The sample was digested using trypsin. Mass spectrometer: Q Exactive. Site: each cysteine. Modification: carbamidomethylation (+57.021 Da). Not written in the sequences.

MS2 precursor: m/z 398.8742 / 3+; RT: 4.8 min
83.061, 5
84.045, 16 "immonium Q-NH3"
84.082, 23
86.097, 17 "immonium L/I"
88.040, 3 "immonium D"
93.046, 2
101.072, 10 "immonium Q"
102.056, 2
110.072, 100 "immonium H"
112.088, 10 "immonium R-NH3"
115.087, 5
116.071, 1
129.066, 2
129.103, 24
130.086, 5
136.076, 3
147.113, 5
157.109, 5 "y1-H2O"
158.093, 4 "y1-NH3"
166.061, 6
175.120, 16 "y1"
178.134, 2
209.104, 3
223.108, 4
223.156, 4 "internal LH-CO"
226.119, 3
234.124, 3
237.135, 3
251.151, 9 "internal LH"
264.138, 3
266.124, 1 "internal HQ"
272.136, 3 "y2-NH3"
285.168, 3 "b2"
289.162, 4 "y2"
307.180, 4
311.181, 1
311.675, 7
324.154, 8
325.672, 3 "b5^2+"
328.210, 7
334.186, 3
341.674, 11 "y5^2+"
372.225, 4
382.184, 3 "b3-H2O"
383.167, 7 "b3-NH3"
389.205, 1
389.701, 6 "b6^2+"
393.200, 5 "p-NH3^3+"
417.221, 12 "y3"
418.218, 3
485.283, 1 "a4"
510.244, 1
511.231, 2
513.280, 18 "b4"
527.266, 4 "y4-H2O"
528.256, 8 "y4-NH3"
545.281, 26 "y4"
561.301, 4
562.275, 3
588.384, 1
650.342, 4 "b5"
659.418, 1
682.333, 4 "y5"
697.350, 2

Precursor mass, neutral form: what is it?
1193.601 Da, where the mass equals 3 times (m/z − 1.00728).

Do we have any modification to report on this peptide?
Nope.

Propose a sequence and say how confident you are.
  RQDLHQQNR	0.99

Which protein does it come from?
Epithelial membrane protein 2 (Emp2, O88662), residues 125 to 133; number of other genes with the same peptide: 1.